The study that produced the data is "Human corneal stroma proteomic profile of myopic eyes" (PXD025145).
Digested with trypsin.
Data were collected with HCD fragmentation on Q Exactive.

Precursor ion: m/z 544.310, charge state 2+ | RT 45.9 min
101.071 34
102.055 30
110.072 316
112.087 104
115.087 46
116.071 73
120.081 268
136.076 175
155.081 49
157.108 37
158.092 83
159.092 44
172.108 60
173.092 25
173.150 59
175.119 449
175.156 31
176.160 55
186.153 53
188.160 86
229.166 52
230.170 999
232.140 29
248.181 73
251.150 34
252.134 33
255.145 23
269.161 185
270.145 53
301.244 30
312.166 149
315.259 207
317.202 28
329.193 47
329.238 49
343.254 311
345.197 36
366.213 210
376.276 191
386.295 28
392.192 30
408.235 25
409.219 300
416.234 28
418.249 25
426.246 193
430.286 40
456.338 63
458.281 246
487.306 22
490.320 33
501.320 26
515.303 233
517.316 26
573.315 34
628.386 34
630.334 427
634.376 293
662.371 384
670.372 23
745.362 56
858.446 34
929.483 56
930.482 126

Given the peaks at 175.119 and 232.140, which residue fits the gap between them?
For a gap of 57.021, the match is glycine (G), with residue mass 57.021.

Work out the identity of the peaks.
y1+ = 175.119 | y2+ = 232.140 | y3+ = 329.193 | y4+ = 426.246 | y5+ = 573.315 | y6+ = 630.334 | y7+ = 745.362 | b1+ = 343.254 | b2+ = 458.281 | b3+ = 515.303 | b4+ = 662.371 | y1-H2O+ = 157.108 | y1-NH3+ = 158.092 | y3-NH3+ = 312.166 | y4-H2O+ = 408.235 | y4-NH3+ = 409.219 | a1+ = 315.259 | a2+ = 430.286 | a3+ = 487.306 | a4+ = 634.376 | internal PG = 155.081 | internal PPG = 252.134 | immonium R-NH3 = 112.087 | immonium F = 120.081 | cleaved tag = 230.170

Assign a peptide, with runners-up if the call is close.
(tmt)-LDGFPPGR
Match probability: 99%

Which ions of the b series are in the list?
b1, b2, b3 and b4.

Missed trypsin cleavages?
No missed cleavages.